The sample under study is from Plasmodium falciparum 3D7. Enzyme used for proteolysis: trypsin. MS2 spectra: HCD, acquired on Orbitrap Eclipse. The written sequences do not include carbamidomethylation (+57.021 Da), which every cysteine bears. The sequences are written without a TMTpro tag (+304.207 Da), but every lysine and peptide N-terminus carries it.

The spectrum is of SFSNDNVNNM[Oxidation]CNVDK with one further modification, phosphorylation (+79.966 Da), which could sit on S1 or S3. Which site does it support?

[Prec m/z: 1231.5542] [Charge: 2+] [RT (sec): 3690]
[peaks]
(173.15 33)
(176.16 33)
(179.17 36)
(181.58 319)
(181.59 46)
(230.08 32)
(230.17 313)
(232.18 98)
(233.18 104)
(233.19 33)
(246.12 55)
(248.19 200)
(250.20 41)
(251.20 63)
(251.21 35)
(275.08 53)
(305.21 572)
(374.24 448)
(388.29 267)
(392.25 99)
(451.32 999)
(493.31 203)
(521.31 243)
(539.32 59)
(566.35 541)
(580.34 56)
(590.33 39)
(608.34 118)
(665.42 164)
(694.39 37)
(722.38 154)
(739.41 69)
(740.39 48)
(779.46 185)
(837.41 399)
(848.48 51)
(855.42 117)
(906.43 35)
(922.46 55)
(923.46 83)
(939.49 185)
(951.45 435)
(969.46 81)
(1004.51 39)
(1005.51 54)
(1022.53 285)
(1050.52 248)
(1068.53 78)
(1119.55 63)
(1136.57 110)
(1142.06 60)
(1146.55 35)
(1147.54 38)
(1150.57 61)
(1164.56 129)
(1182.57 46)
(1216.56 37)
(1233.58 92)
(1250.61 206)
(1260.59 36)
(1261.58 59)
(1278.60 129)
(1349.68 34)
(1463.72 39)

Answer: S3 (SFS[Phospho]NDNVNNM[Oxidation]CNVDK). Supporting ion data: b1 at 392.25 and b2 at 539.32. Fit: S3, not S1.

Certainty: strong
Not ruled out: S[Phospho]FSNDNVNNM[Oxidation]CNVDK - very weak
Fragment ions under the best match:
230.08 → int. ND
275.08 → int. CN
305.21 → whole tag
392.25 → b1
451.32 → y1
521.31 → b2-H2O
539.32 → b2
566.35 → y2
608.34 → b3-H3PO4
665.42 → y3
722.38 → b4-H3PO4
779.46 → y4
837.41 → b5-H3PO4
922.46 → y5-NH3
939.49 → y5
951.45 → b6-H3PO4
1022.53 → y6-CH4SO
1050.52 → b7-H3PO4
1136.57 → y7-CH4SO
1164.56 → b8-H3PO4
1182.57 → p-H3PO4^2
1250.61 → y8-CH4SO
1278.60 → b9-H3PO4
1349.68 → y9-CH4SO
1463.72 → y10-CH4SO